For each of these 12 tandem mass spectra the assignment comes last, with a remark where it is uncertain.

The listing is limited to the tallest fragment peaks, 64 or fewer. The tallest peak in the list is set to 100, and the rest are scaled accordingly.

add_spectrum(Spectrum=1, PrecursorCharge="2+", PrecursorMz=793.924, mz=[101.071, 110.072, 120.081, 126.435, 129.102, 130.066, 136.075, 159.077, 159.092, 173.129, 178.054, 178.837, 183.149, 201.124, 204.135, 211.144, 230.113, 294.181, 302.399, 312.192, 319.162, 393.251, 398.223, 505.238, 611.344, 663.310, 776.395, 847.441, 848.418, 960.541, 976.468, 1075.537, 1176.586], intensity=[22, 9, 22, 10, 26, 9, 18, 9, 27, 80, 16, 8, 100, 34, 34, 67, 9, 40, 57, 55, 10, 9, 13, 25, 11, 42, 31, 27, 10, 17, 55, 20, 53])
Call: SLPLTVEAISAWDGK
Confidence: 99%
Alternative assignments: none
Intensity explained: 77% | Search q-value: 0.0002 | Measured neutral mass: 1585.833 Da
Identified fragments: y1-H2O+ (129.102), internal SA (159.077), immonium W (159.092), a2+ (173.129), internal LP-CO (183.149), b2+ (201.124), y2+ (204.135), internal LP (211.144), internal PLT-H2O (294.181), internal PLT (312.192), y3+ (319.162), b4-H2O+ (393.251), y4+ (505.238), internal PLTVEA (611.344), y6+ (663.310), y7+ (776.395), y8+ (847.441), y9+ (976.468), y10+ (1075.537), y11+ (1176.586)

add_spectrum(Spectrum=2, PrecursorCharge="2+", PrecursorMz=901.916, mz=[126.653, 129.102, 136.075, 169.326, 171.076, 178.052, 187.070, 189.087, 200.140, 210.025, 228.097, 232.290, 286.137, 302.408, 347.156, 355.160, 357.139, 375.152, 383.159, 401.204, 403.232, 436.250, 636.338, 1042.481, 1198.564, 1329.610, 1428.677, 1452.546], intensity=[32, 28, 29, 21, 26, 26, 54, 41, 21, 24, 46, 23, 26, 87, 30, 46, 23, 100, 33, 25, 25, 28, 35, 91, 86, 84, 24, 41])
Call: STGEVMGVGDSFAEAFAK
Confidence: 90%
Alternative assignments: none
Intensity explained: 64% | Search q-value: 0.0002 | Measured neutral mass: 1801.817 Da
Identified fragments: y1-H2O+ (129.102), b2-H2O+ (171.076), internal GE (187.070), b2+ (189.087), y2-H2O+ (200.140), b3-H2O+ (228.097), internal GEV (286.137), a4+ (347.156), b4-H2O+ (357.139), b4+ (375.152), y4+ (436.250), y6+ (636.338), y10+ (1042.481), y12+ (1198.564), y13+ (1329.610), y14+ (1428.677)

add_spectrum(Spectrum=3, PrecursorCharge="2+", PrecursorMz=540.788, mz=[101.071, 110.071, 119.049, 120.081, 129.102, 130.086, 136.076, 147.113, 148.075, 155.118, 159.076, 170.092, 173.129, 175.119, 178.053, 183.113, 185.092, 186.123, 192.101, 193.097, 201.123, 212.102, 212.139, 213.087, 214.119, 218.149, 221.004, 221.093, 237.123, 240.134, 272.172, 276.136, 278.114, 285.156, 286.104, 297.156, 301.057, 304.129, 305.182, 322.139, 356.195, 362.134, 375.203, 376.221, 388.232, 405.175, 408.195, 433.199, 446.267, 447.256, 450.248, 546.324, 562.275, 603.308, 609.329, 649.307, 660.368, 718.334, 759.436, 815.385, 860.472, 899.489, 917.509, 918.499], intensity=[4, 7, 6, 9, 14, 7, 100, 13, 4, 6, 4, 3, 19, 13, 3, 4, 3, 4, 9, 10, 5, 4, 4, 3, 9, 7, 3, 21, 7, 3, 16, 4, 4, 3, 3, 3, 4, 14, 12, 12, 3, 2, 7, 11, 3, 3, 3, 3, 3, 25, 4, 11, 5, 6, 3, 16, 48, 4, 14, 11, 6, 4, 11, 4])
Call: YGTVNVAASAK
Confidence: 99%
Alternative assignments: none
Intensity explained: 63% | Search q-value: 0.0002 | Measured neutral mass: 1079.561 Da
Identified fragments: y1-H2O+ (129.102), y1-NH3+ (130.086), immonium Y (136.076), y1+ (147.113), internal GT (159.076), internal VN-CO (186.123), a2+ (193.097), y2-NH3+ (201.123), internal VN (214.119), y2+ (218.149), b2+ (221.093), internal NVA (285.156), b3-H2O+ (304.129), y3+ (305.182), b3+ (322.139), internal NVAA (356.195), y4+ (376.221), y5+ (447.256), y10-H2O++ (450.248), y6+ (546.324), y7+ (660.368), y8+ (759.436), y9+ (860.472), y10-H2O+ (899.489), y10+ (917.509)

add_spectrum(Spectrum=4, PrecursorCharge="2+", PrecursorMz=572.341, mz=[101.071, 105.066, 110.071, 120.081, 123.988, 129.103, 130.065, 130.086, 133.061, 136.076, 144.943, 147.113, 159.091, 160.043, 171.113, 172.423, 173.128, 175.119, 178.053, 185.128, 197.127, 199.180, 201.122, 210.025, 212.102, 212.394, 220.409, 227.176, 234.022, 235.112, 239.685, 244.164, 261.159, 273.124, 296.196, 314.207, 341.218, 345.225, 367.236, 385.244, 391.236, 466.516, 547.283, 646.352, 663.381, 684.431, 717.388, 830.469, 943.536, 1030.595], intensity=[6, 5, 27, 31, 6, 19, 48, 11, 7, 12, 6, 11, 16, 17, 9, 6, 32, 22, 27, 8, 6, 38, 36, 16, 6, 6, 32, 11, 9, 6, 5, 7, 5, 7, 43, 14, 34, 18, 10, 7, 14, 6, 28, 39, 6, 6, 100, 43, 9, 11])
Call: LSLLAVSDAVR
Confidence: 99%
Alternative assignments: none
Intensity explained: 51% | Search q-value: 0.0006 | Measured neutral mass: 1142.667 Da
Identified fragments: internal AV (171.113), a2+ (173.128), y1+ (175.119), internal LA (185.128), internal LL-CO (199.180), b2+ (201.122), internal LL (227.176), b3-H2O+ (296.196), b3+ (314.207), y3+ (345.225), internal SLLA (385.244), y5+ (547.283), y6+ (646.352), b7+ (684.431), y7+ (717.388), y8+ (830.469), y10+ (1030.595)

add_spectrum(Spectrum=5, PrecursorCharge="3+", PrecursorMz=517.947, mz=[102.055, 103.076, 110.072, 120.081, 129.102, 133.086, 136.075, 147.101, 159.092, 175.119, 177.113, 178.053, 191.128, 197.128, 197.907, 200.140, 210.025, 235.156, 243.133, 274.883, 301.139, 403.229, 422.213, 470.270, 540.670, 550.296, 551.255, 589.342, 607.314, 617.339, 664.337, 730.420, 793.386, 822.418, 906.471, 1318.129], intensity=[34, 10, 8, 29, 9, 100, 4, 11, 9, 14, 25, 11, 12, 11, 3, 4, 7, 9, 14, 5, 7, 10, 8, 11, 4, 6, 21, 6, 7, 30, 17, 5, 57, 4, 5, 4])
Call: DRVVFINTGFLDR
Confidence: 99%
Alternative assignments: none
Intensity explained: 23% | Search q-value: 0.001 | Measured neutral mass: 1550.819 Da
Identified fragments: immonium F (120.081), y1+ (175.119), y3+ (403.229), b4+ (470.270), y4+ (550.296), a5+ (589.342), y5+ (607.314), b5+ (617.339), b6+ (730.420), y7+ (822.418)

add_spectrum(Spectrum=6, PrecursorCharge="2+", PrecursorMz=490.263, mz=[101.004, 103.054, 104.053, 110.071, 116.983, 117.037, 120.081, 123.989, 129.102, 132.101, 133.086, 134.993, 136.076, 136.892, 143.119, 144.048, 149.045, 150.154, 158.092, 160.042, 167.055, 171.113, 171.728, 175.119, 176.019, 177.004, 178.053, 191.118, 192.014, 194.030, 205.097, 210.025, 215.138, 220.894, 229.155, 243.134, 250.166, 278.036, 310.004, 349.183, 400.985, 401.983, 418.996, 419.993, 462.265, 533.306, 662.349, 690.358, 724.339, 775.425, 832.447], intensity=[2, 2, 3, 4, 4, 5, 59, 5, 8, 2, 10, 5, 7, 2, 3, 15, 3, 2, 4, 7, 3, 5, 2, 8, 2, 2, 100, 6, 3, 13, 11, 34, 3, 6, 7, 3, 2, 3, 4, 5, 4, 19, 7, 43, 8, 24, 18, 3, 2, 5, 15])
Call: FGLEALSSR
Confidence: 99%
Alternative assignments: none
Intensity explained: 30% | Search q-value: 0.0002 | Measured neutral mass: 978.511 Da
Identified fragments: immonium F (120.081), y1-NH3+ (158.092), y1+ (175.119), b2+ (205.097), y3+ (349.183), y4+ (462.265), y5+ (533.306), y6+ (662.349), y7+ (775.425), y8+ (832.447)

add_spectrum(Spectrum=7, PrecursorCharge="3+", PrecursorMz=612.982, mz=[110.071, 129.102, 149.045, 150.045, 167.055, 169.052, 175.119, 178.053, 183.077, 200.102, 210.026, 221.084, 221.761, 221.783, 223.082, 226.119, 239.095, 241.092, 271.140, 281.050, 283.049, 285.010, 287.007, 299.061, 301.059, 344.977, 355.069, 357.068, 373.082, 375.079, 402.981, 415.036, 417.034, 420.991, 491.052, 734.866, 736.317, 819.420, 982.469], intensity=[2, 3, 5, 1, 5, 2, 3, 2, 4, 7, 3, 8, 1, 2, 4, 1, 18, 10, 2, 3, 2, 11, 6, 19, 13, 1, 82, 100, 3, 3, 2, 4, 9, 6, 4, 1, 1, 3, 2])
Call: AQAVVNNHEQLDSQRK
Confidence: 60%
Alternative assignments: none
Measured neutral mass: 1835.924 Da
Identified fragments: immonium H (110.071), y1-H2O+ (129.102), b2-NH3+ (183.077), b2+ (200.102), b3+ (271.140), y14++ (819.420)

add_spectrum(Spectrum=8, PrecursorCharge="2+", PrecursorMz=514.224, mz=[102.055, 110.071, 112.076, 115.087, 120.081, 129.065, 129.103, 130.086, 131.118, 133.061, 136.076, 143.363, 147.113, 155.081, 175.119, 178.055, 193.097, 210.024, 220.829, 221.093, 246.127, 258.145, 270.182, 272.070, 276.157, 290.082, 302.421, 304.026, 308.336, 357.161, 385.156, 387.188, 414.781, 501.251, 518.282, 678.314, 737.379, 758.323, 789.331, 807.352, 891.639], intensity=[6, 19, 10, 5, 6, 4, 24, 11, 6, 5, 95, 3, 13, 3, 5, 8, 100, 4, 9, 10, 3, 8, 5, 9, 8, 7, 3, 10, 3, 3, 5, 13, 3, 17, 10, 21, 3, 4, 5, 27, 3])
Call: GYEC(+57.02)IEEK
Confidence: 99%
Alternative assignments: none
Intensity explained: 74% | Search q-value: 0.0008 | Measured neutral mass: 1026.433 Da
Identified fragments: immonium E (102.055), y1-H2O+ (129.103), y1-NH3+ (130.086), immonium Y (136.076), y1+ (147.113), a2+ (193.097), b2+ (221.093), y2-H2O+ (258.145), internal EC(+57.02)-H2O (272.070), y2+ (276.157), internal EC(+57.02) (290.082), y3-H2O+ (387.188), y4-NH3+ (501.251), y4+ (518.282), y5+ (678.314), y6-H2O+ (789.331), y6+ (807.352)

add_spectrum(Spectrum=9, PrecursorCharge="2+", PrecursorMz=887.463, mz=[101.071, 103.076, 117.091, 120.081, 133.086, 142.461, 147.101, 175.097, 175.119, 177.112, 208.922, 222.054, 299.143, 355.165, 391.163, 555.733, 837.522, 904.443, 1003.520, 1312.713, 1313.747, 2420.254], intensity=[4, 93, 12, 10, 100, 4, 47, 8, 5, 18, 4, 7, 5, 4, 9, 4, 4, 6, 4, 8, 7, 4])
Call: FDQAPVLVVGDVMLDR
Confidence: 90%
Alternative assignments: none
Intensity explained: 12% | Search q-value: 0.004 | Measured neutral mass: 1772.911 Da
Identified fragments: immonium Q (101.071), immonium F (120.081), y1+ (175.119), b3+ (391.163), y8+ (904.443), y9+ (1003.520), y12+ (1312.713)

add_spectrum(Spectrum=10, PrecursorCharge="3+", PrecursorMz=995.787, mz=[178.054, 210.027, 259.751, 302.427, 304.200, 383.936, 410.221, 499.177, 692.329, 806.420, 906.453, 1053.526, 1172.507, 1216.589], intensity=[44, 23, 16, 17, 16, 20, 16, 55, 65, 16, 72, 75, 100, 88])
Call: M(+15.99)DRPEWGAVNPDNGDVYFTLTNNTSR
Confidence: 60%
Alternative assignments: none
Measured neutral mass: 2984.339 Da
Identified fragments: internal PDNGD (499.177), y6+ (692.329), y8+ (906.453), y9+ (1053.526), b10+ (1172.507), y10+ (1216.589)

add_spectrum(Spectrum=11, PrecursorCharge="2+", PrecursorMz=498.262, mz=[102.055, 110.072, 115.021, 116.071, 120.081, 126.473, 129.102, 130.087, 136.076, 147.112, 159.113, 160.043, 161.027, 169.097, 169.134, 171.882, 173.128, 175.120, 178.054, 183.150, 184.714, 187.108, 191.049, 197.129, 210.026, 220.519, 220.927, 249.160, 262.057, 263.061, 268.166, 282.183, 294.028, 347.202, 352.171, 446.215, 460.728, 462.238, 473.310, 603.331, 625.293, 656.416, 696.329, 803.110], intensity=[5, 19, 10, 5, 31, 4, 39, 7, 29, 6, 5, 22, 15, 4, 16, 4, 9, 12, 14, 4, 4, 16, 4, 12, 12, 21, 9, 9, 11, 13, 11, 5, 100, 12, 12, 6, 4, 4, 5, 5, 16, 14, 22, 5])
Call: VSIAYDATR
Confidence: 99%
Alternative assignments: none
Intensity explained: 21% | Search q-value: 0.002 | Measured neutral mass: 994.509 Da
Identified fragments: immonium Y (136.076), a2+ (159.113), b2-H2O+ (169.097), y1+ (175.120), b2+ (187.108), b3-H2O+ (282.183), y3+ (347.202), y4+ (462.238), y5+ (625.293), y6+ (696.329)

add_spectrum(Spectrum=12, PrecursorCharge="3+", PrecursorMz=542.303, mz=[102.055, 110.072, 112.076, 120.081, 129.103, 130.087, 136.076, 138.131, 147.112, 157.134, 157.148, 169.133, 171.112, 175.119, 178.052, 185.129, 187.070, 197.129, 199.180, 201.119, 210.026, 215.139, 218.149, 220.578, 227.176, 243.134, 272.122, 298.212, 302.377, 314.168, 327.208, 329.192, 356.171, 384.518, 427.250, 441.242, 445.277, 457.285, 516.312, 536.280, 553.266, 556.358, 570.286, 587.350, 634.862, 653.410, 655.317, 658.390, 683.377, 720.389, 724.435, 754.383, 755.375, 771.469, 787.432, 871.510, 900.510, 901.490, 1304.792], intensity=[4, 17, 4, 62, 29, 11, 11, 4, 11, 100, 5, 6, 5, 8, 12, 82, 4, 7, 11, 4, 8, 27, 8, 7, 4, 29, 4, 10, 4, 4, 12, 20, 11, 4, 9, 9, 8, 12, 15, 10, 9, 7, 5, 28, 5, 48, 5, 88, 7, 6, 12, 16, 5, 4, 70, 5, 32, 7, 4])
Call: FAHEGLVFAPVKPGR
Confidence: 99%
Alternative assignments: none
Intensity explained: 25% | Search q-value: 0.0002 | Measured neutral mass: 1623.887 Da
Identified fragments: immonium E (102.055), immonium H (110.072), immonium F (120.081), y1+ (175.119), y6++ (327.208), y3+ (329.192), b3+ (356.171), y4+ (457.285), y5+ (556.358), y6+ (653.410), b6+ (655.317), y7+ (724.435), b7+ (754.383), y8+ (871.510)

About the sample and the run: The proteins had been digested by trypsin. MS instrument: Orbitrap Fusion. Fragment m/z values are singly charged equivalents where a charge could be assigned, and as recorded otherwise.